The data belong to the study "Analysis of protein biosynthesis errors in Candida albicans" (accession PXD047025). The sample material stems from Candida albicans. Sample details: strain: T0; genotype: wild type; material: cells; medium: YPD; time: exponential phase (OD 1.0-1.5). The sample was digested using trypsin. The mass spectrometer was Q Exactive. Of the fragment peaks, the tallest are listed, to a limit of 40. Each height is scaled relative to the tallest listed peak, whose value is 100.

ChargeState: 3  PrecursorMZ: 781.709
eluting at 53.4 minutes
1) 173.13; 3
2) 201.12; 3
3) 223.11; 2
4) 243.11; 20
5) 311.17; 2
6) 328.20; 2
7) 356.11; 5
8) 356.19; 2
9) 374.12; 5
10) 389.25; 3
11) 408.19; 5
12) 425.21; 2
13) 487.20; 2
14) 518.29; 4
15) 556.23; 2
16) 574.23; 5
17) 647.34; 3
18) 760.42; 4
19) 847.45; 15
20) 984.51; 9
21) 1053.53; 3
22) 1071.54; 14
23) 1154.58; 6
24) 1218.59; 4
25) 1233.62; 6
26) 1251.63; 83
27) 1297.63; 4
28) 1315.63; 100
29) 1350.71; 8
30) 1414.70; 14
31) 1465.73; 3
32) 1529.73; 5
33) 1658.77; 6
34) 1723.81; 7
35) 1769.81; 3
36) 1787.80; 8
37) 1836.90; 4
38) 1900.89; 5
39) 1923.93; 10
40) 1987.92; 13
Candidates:
- GGQISIEEDVPM(ox)SHSLEETLR: confident
Molecular formula: C97H159N27O38S | Calculated mass: 2342.1060 Da | Share of listed intensity explained: 94% | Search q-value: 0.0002 | Protein match: Ribosome assembly factor mrt4 (MRT4, Q5AC00) | Position in protein: 146-166 | Organism: Candida albicans | Order taken from the database: G1-Q3, T19-R21
Ions assigned: internal-IS-CO = 173.13, internal-IS = 201.12, b3 = 243.11, a4 = 328.20, internal-EED-H2O = 356.11, b4 = 356.19, internal-EED = 374.12, y3 = 389.25, b5-H2O = 425.21, internal-IEED = 487.20, y4 = 518.29, y5 = 647.34, y6 = 760.42, y7 = 847.45, y8 = 984.51, y9-H2O = 1053.53, y9 = 1071.54, y10-CH4SO = 1154.58, y10 = 1218.59, y11-CH4SO = 1251.63, y11-H2O = 1297.63, y11 = 1315.63, y12-CH4SO = 1350.71, y12 = 1414.70, y13-CH4SO = 1465.73, y13 = 1529.73, y14 = 1658.77, y15-CH4SO = 1723.81, y15-H2O = 1769.81, y15 = 1787.80, y16-CH4SO = 1836.90, y16 = 1900.89, y17-CH4SO = 1923.93, y17 = 1987.92